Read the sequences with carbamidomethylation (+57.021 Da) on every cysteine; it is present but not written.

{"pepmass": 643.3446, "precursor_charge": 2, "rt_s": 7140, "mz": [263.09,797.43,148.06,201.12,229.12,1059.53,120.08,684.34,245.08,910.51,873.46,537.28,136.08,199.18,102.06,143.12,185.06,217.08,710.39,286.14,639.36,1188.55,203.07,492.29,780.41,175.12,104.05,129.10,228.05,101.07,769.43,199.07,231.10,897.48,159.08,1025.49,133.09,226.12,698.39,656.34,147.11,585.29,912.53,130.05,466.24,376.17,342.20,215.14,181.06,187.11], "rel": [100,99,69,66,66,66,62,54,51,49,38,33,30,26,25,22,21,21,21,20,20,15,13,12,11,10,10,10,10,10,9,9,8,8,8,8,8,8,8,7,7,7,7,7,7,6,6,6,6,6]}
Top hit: TLNHAFIILDE
ID confidence: 0.99
Modifications: none
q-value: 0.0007
Cleavage: one end was not made by the enzyme
Fragment matches:
148.06 y1
263.09 y2
376.17 y3
215.14 b2
466.24 b4
537.28 b5
684.34 b6
797.43 b7
910.51 b8
130.05 y1-H2O
245.08 y2-H2O
769.43 a7
201.12 int(LD-CO)
229.12 int(LD)
342.20 int(ILD)
102.06 imm(E)
120.08 imm(F)

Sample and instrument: Enzyme: trypsin. Mass spectrometer: Q Exactive HF. Fragmentation method: HCD.